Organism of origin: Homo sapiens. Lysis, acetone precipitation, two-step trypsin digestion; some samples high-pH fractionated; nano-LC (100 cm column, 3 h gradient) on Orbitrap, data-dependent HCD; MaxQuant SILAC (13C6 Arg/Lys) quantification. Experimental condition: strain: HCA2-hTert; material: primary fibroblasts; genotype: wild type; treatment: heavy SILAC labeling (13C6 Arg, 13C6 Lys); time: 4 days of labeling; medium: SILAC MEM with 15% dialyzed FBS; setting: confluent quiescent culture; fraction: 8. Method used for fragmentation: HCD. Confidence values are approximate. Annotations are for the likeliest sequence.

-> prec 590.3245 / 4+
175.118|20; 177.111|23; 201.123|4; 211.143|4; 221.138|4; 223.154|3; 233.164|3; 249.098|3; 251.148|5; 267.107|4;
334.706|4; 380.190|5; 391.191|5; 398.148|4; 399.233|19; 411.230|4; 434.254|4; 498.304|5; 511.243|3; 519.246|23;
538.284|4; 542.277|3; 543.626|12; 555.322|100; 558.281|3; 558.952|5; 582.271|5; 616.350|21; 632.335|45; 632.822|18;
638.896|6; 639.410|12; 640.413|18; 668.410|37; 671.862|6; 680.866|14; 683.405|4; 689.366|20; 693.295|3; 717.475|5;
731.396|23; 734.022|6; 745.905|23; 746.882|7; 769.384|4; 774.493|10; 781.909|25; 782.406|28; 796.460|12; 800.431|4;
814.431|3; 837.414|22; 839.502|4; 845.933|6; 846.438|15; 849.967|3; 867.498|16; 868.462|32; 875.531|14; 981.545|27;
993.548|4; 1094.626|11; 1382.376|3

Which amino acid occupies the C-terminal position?
R (arginine).

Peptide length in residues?
Number of residues: 20.

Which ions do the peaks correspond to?
* 175.118 = y1 +R
* 391.191 = y3 +TD
* 519.246 = y4 +Q
* 632.335 = y5 +L
* 731.396 = y6 +V
* 868.462 = y7 +H
* 981.545 = y8 +I
* 1094.626 = y9 +L
* 616.350 = y10++ +H
* 411.230 = y10+++
* 680.866 = y11++ +E
* 781.909 = y13++ +AM
* 845.933 = y14++ +Q
* 399.233 = b3 +RLE
* 498.304 = b4 +V
* 555.322 = b5 +G
* 668.410 = b6 +I
* 334.706 = b6++
* 796.460 = b7 +Q
* 867.498 = b8 +A
* 434.254 = b8++
* 632.822 = b11++ +MEH
* 689.366 = b12++ +L
* 745.905 = b13++ +I
* 814.431 = b14++ +H
* 671.862 = y11-H2O++
* 837.414 = y14-NH3++
* 640.413 = a6
* 839.502 = a8
* 223.154 = internal-HL-CO
* 249.098 = internal-EH-H2O
* 251.148 = internal-HL
* 267.107 = internal-EH
* 380.190 = internal-EHL
* 398.148 = internal-MEH
* 782.406 = y13++ iso1

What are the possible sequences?
RLEVGIQAMEHLIHVLQTDR [firm, 99%]

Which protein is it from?
General vesicular transport factor p115 (USO1, O60763), residues 54 to 73.

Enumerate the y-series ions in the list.
y1, y3, y4, y5, y6, y7, y8, y9, y10, y11, y13 and y14.